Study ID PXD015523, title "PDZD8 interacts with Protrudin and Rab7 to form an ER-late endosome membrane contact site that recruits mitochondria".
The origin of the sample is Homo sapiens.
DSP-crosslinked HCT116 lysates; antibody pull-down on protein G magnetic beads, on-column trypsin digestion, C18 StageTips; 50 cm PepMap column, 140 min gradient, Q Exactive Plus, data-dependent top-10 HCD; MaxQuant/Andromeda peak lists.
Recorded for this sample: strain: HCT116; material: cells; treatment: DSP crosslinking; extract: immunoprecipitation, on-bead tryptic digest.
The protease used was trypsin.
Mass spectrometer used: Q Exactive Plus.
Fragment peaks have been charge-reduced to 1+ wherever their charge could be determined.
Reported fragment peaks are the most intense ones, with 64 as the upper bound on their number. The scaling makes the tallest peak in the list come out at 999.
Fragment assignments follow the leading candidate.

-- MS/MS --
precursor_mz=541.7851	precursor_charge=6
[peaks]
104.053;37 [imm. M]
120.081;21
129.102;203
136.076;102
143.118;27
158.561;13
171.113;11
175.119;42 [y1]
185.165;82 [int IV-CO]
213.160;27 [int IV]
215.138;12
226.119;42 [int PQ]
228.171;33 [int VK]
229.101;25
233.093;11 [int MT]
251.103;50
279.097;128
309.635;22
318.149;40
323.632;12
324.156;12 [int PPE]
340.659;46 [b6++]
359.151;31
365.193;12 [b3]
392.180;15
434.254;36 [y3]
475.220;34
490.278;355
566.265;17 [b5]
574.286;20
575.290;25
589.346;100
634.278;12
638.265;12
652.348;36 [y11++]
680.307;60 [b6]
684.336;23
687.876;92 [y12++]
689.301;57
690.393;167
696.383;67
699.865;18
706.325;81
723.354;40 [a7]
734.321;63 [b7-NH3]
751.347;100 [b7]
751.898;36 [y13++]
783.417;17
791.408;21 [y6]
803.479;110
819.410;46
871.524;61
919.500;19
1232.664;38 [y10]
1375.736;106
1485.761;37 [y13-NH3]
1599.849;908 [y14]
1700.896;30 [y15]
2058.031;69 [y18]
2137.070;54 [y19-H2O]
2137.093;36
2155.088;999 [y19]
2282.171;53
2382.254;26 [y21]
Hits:
1. INHSNNAIVKPPEMTPQAAAKELEEVMKR (almost certain)
Calculated monoisotopic mass: 3244.6697 Da
Cleavages seen: 16 of 28
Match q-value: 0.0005
Source protein: Splicing regulatory glutamine/lysine-rich protein 1 (SREK1, Q8WXA9)
Protein positions: 137-165
Organism: Homo sapiens
Neutral mass: 3244.667 Da